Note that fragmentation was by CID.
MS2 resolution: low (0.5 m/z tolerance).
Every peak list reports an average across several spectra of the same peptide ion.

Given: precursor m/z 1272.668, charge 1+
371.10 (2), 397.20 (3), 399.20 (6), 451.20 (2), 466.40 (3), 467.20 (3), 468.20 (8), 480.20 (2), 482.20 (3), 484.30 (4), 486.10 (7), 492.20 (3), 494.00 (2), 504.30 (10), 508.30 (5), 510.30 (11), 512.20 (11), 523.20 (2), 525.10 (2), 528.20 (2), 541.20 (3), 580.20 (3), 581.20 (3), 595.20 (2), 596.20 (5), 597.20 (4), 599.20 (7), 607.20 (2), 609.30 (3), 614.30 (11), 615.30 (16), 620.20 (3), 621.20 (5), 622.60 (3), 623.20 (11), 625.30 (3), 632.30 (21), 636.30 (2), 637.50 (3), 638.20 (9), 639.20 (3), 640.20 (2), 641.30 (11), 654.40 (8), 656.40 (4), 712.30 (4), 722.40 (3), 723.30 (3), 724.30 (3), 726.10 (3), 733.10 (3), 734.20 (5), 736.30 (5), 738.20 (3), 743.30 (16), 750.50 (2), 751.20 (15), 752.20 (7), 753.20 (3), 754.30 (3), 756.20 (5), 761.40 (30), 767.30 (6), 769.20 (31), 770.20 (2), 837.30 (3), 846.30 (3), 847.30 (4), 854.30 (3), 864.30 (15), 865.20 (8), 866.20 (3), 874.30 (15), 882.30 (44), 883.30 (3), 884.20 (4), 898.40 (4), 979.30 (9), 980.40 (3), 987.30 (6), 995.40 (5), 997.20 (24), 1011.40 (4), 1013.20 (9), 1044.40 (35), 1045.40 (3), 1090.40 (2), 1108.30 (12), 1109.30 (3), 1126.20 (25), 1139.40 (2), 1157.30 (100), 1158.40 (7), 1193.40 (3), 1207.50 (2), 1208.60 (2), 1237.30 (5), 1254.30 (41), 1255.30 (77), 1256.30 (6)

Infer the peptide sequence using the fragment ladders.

Precursor: m/z 1272.668; charge: 1+; neutral mass: 1271.661 Da.

y ladder, read from the C-terminal end, beginning with water plus a proton (19.018):
y(n) 504.30: +485.28 = residues not identified by this step
y(n) 632.30: +128.00 = K/Q
y(n) 761.40: +129.10 = E
y(n) 874.30: +112.90 = L/I
y(n) 1044.40: +170.10 = a gap that could be A + V, or G + L/I
y(n) 1157.30: +112.90 = L/I
From the last y ion to the whole peptide (MH+): 115.37 = D

b-ion ladder, read starting at the N-terminus, from a single proton (1.007):
b(n) 512.20: +511.19 = residues not identified by this step
b(n) 641.30: +129.10 = E
b(n) 769.20: +127.90 = K/Q
b(n) 882.30: +113.10 = L/I
b(n) 997.20: +114.90 = D
b(n) 1126.20: +129.00 = E
Subtracting water and the last b ion from MH+: 128.46 = K/Q

Partial sequence: DL[170.10 Da]LE(K/Q)LDE(K/Q). Any L could be I.

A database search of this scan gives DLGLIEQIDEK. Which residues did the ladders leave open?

170.10 Da is GL, whose residues add up to 170.106.
Its calculated mass is 1271.661 Da, and the precursor gives 1271.661.

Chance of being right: 99%
Peak annotations:
m/z 504.30: y_4
m/z 512.20: b_5
m/z 614.30: y_5-H2O
m/z 623.20: b_6-H2O
m/z 632.30: y_5
m/z 641.30: b_6
m/z 743.30: y_6-H2O
m/z 751.20: b_7-H2O
m/z 752.20: b_7-H2O isotope
m/z 761.40: y_6
m/z 769.20: b_7
m/z 770.20: b_7 isotope
m/z 864.30: b_8-H2O
m/z 865.20: b_8-H2O isotope
m/z 874.30: y_7
m/z 882.30: b_8
m/z 883.30: b_8 isotope
m/z 979.30: b_9-H2O
m/z 980.40: b_9-H2O isotope
m/z 997.20: b_9
m/z 1044.40: y_9
m/z 1045.40: y_9 isotope
m/z 1108.30: b_10-H2O
m/z 1109.30: b_10-H2O isotope
m/z 1126.20: b_10
m/z 1157.30: y_10
m/z 1158.40: y_10 isotope
m/z 1254.30: precursor-H2O